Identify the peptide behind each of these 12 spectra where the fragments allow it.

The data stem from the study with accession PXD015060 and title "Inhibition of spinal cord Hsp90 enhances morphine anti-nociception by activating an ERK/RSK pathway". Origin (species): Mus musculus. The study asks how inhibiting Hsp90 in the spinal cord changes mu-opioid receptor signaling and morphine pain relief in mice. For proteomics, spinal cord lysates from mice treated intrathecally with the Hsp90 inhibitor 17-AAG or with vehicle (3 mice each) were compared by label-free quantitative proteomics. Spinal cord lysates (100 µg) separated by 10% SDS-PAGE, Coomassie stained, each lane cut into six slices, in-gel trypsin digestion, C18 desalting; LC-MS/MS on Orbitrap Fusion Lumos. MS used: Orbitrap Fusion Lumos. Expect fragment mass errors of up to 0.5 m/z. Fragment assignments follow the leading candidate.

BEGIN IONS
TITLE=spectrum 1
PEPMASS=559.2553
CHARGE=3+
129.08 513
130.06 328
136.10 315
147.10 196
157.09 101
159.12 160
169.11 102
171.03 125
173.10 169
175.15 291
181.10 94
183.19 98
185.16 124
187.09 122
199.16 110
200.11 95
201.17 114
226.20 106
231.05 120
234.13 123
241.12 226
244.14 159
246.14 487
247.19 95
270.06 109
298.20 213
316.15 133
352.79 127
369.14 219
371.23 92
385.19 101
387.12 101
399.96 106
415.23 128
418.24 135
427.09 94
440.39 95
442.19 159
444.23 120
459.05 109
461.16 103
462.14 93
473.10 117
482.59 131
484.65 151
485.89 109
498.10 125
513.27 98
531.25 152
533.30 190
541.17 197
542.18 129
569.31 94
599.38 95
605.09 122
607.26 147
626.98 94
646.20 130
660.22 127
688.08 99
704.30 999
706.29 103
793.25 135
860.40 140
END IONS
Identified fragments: no assignments
Possible identities: not identified

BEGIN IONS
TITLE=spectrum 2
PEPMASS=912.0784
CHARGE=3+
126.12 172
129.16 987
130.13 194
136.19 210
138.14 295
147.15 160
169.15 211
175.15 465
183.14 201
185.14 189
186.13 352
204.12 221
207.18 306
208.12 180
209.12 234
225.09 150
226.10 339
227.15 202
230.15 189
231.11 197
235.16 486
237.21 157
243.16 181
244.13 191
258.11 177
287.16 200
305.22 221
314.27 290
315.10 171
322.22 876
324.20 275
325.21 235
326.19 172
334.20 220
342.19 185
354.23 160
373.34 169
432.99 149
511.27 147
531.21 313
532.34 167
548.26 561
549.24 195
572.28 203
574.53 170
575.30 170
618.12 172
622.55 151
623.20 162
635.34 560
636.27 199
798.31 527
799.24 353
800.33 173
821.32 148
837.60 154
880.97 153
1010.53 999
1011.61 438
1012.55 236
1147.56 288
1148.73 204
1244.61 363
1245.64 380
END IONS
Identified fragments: 136.19 = immonium Y, 175.15 = y1, 225.09 = b2-H2O, 226.10 = y3 2+ or b2-NH3, 243.16 = b2, 287.16 = b5 2+, 314.27 = a3, 322.22 = y2, 324.20 = b3-H2O, 342.19 = b3, 531.21 = y4-NH3, 548.26 = y4, 549.24 = y4 13C, 572.28 = b5, 574.53 = y9 2+ or b10 2+, 635.34 = y5, 636.27 = y5 13C, 798.31 = y6, 799.24 = y6 13C, 1010.53 = y8, 1011.61 = y8 13C, 1147.56 = y9, 1148.73 = y9 13C, 1244.61 = y10
Possible identities:
1) KNVTESSSFS[+79.9663]GGDNPHVLYSPEFR - 35%
2) KNVTES[+79.9663]SSFSGGDNPHVLYSPEFR - 20%
3) KNVTESS[+79.9663]SFSGGDNPHVLYSPEFR - 20%
4) KNVTESSS[+79.9663]FSGGDNPHVLYSPEFR - 15%
Same sequence; the site is what is uncertain.

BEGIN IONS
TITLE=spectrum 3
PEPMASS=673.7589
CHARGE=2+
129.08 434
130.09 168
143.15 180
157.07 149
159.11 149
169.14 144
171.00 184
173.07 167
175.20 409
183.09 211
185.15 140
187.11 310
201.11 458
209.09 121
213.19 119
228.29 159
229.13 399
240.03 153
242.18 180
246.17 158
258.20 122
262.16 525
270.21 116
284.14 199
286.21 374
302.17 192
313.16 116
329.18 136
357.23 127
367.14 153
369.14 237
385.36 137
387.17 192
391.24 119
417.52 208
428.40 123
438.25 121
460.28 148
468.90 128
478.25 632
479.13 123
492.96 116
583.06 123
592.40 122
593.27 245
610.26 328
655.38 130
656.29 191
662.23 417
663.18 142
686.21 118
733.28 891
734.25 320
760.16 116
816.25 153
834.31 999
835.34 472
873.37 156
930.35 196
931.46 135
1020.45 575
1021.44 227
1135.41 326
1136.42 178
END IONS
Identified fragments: 157.07 = y1-H2O, 175.20 = y1, 201.11 = a2, 229.13 = b2, 258.20 = a3, 262.16 = y2, 286.21 = b3, 367.14 = y7-H3PO4 2+, 387.17 = a4, 391.24 = y3, 460.28 = y4-H2O, 478.25 = y4, 479.13 = y4 13C, 593.27 = y5, 656.29 = b7-H3PO4, 662.23 = y6-H3PO4, 663.18 = y6-H3PO4 13C, 733.28 = y7-H3PO4, 734.25 = y7-H3PO4 13C, 760.16 = y6, 834.31 = y8-H3PO4, 835.34 = y8-H3PO4 13C, 1020.45 = y10-H3PO4, 1021.44 = y10-H3PO4 13C, 1135.41 = y11-H3PO4, 1136.42 = y11-H3PO4 13C
Possible identities:
1) LDGETAS[+79.9663]DSESR - 98%
Backbone bonds with an ion: 8 of 11

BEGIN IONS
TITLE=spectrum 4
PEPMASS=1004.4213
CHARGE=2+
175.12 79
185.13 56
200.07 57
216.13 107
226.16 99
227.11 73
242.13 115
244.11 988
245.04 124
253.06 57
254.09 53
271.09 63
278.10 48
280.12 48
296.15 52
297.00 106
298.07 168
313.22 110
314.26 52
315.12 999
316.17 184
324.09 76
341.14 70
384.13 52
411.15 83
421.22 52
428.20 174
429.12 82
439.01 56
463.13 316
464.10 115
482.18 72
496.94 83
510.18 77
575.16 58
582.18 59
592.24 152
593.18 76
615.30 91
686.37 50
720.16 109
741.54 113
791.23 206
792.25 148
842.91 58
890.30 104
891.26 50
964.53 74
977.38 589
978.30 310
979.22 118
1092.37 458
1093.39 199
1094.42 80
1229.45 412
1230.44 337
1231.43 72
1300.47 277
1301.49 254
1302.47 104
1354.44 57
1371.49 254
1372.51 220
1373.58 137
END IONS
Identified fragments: 175.12 = y1, 216.13 = a2, 226.16 = b2-H2O, 244.11 = b2, 278.10 = y2, 297.00 = b3-H2O, 298.07 = b3-NH3, 315.12 = b3, 411.15 = b4-NH3, 428.20 = b4, 463.13 = y4, 464.10 = y4 13C, 510.18 = b10-H3PO4 2+, 575.16 = y5-NH3, 592.24 = y5, 593.18 = y5 13C, 720.16 = y6, 741.54 = y14-H3PO4 2+, 791.23 = y7, 890.30 = y8, 891.26 = y8 13C
Possible identities:
1) NEAIQAAHDS[+79.9663]VAQEGQCR selected as M+1 - 85%
2) NEAIQAAHDS[+79.9663]VAQ[+0.9840]EGQCR - 10%
Either deamidation, or the instrument picked a heavier isotope.
Backbone bonds with an ion: 10 of 17

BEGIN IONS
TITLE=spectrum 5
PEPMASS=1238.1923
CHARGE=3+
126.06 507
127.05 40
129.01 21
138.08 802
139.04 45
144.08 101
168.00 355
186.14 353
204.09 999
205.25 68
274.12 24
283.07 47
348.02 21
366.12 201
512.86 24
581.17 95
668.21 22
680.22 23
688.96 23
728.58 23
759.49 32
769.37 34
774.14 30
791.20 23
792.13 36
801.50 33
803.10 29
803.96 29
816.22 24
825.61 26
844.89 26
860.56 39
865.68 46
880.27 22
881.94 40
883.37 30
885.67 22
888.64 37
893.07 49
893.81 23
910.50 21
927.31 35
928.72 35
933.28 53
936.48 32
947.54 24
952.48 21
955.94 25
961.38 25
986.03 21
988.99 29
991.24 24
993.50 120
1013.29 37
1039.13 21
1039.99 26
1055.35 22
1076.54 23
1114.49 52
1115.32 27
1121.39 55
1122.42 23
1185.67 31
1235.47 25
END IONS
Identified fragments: no assignments
Possible identities: no peptide assigned

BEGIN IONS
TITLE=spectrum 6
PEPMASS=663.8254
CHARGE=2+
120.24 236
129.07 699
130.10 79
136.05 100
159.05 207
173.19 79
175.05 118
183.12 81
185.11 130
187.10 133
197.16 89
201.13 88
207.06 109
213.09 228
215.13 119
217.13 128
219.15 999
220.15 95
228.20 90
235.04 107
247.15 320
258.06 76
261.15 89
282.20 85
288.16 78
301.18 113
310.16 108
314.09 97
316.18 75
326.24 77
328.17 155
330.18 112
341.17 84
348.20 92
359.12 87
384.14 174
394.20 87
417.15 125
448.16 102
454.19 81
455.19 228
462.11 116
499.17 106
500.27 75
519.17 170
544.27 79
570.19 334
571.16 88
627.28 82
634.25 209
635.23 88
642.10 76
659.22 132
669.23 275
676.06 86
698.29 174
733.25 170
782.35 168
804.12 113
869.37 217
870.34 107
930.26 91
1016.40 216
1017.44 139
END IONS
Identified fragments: 175.05 = y1, 185.11 = a2, 213.09 = b2, 310.16 = b3-H2O, 326.24 = y5-H2O 2+, 328.17 = b3, 455.19 = y3, 544.27 = b5, 570.19 = y4, 571.16 = y4 13C, 669.23 = y5, 782.35 = y6, 869.37 = y7, 870.34 = y7 13C
Possible identities:
1) LVDESLVDLS[+79.9663]R selected as M+1 - 99%
Backbone bonds with an ion: 8 of 10

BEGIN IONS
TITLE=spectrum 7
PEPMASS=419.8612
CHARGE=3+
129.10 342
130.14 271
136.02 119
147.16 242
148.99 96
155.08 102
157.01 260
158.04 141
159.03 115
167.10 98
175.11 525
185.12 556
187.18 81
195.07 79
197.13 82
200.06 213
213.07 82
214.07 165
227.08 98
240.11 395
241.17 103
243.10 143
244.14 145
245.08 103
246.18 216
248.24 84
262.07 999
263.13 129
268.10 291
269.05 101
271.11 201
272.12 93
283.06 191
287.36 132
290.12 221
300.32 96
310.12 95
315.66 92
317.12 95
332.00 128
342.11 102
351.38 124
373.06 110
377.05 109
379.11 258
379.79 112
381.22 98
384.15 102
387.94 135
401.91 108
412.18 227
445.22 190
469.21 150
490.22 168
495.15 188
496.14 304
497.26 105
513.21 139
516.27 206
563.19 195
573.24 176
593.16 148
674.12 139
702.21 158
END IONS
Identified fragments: 129.10 = a1 or y1-H2O, 147.16 = y1, 195.07 = y4 2+, 214.07 = b2, 246.18 = y2, 283.06 = b3-H3PO4, 317.12 = y3, 412.18 = b4-H3PO4, 445.22 = y5, 513.21 = b5-H3PO4, 516.27 = y6, 593.16 = b5-H2O
Possible identities:
1) RGS[+79.9663]ETMAGAAVK - 70%
2) RGSET[+79.9663]MAGAAVK - 30%
Same sequence; the site is what is uncertain.

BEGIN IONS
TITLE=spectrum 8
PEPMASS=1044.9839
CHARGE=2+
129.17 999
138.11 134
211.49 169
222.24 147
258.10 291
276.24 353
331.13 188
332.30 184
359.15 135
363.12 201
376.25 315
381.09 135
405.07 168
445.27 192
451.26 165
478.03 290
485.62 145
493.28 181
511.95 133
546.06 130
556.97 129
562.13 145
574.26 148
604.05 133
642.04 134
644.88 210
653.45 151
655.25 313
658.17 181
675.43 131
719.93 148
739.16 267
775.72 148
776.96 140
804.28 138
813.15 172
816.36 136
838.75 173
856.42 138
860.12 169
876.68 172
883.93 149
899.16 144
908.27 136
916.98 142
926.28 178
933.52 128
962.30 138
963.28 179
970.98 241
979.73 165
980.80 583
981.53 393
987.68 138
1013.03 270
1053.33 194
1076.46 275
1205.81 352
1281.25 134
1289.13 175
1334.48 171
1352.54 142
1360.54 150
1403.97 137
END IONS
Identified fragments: no assignments
Possible identities: unknown

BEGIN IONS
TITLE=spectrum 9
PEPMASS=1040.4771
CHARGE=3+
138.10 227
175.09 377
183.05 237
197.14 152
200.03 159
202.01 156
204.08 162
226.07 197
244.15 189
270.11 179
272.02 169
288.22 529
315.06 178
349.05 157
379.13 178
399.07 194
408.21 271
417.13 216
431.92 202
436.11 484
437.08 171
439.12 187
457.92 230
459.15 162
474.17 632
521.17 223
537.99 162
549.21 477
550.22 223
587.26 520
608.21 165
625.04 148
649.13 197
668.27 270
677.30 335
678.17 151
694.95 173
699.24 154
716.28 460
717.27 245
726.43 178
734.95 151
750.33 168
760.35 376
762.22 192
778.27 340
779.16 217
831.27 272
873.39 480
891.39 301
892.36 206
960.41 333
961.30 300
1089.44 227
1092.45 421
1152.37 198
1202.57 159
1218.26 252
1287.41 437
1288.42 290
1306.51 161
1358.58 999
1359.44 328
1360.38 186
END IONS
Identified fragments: 175.09 = y1, 270.11 = y2-H2O, 288.22 = y2, 399.07 = y3-H2O, 417.13 = y3, 436.11 = b4, 437.08 = b4 13C, 474.17 = y4, 521.17 = a5, 549.21 = b5, 550.22 = b5 13C, 587.26 = y5, 677.30 = b6, 678.17 = b6 13C, 699.24 = y6-NH3, 716.28 = y6, 717.27 = y6 13C, 750.33 = a7, 760.35 = b7-H2O, 778.27 = b7, 779.16 = b7 13C, 831.27 = y7, 873.39 = b8-H2O, 891.39 = b8, 892.36 = b8 13C, 960.41 = y8, 1089.44 = y9, 1092.45 = b10, 1202.57 = b21 2+, 1218.26 = b22-H3PO4 2+ or y10, 1287.41 = y11-H3PO4, 1288.42 = y11-H3PO4 13C, 1358.58 = y12-H3PO4, 1359.44 = y12-H3PO4 13C
Possible identities:
1) AVQHLQTISNLSENQAS[+79.9663]EEEDELGELR - 75%
2) AVQHLQTISNLS[+79.9663]ENQASEEEDELGELR - 20%
3) AVQHLQTIS[+79.9663]NLSENQASEEEDELGELR - 5%
Same sequence; the site is what is uncertain.

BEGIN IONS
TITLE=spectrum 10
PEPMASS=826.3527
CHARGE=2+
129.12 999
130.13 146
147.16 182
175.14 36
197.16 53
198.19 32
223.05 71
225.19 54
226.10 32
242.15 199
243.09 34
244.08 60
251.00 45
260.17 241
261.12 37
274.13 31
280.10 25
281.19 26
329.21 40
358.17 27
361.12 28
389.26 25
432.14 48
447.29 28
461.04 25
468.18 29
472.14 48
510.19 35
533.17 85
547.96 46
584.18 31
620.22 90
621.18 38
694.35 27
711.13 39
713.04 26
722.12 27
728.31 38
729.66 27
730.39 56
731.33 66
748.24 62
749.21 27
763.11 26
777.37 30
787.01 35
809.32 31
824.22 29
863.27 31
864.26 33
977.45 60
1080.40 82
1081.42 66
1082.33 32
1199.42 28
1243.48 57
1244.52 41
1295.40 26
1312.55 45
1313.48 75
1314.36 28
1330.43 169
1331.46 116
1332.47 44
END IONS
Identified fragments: 129.12 = y1-H2O, 147.16 = y1, 225.19 = b2-NH3, 242.15 = b2, 260.17 = y2, 358.17 = y3-NH3, 533.17 = y5, 620.22 = y6, 621.18 = y6 13C, 730.39 = y7-H2O, 731.33 = y7-NH3, 748.24 = y7, 749.21 = y7 13C, 863.27 = y8, 977.45 = y9, 1080.40 = y10, 1081.42 = y10 13C, 1243.48 = y11, 1244.52 = y11 13C, 1312.55 = y12-H3PO4
Possible identities:
1) LKS[+79.9663]YCNDQSTGDIK - 95%
Backbone bonds with an ion: 10 of 13

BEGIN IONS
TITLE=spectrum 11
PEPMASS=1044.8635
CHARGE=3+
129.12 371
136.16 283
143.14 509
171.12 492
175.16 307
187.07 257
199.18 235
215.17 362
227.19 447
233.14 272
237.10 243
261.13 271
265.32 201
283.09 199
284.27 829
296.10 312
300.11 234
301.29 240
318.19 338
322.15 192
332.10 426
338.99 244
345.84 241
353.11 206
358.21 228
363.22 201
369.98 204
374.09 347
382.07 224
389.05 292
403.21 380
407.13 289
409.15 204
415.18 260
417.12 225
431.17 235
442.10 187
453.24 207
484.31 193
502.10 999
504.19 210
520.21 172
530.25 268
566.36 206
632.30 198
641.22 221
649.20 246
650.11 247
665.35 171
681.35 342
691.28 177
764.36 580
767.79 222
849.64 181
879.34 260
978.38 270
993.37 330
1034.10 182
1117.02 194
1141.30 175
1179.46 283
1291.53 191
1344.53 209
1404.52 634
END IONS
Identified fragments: no assignments
Possible identities: no confident match

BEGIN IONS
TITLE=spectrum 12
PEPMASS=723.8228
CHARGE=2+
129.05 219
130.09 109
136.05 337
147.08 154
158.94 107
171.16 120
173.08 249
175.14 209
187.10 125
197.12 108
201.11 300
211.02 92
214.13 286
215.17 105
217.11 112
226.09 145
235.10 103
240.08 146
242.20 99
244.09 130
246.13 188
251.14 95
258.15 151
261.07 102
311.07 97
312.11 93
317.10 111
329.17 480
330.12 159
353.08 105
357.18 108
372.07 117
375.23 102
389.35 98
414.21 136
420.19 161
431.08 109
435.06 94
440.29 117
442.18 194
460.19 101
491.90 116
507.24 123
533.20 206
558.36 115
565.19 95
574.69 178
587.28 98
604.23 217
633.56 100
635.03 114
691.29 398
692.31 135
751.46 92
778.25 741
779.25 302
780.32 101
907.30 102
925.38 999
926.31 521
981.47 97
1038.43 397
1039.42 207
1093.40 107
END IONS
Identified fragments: 173.08 = a2, 175.14 = y1, 201.11 = b2, 246.13 = y2, 311.07 = b3-H2O, 317.10 = y3, 329.17 = b3, 414.21 = a4, 420.19 = y4, 442.18 = b4, 533.20 = y5, 587.28 = y6-NH3, 604.23 = y6, 691.29 = y7, 692.31 = y7 13C
Possible identities:
1) AEQLFS[+79.9663]SALCAAR - 95%
Backbone bonds with an ion: 10 of 12